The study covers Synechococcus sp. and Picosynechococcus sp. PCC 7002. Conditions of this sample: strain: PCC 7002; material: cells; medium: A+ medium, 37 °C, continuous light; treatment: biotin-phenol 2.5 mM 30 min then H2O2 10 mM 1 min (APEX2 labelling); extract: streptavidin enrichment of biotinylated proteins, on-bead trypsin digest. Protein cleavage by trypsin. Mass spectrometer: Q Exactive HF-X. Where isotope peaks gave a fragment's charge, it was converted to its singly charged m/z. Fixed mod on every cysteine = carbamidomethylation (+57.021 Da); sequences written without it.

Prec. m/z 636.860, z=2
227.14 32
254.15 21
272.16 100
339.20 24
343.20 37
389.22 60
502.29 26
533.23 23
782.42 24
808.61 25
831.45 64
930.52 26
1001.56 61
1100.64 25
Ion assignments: y_3 389.22, y_4 502.29, y_7 831.45, y_8 930.52, y_9 1001.56, y_10 1100.64, b_3 272.16, b_4 343.20, b_3-H2O 254.15
Putative IDs:
1) TAVAVDTILNQK	0.99
Theoretical neutral mass: 1271.7085 Da; Bond coverage: 6 of 11; From protein: ATP synthase subunit alpha (atpA, A0ABT6EWI5); Position in protein: 177-188; Measured neutral mass: 1271.705 Da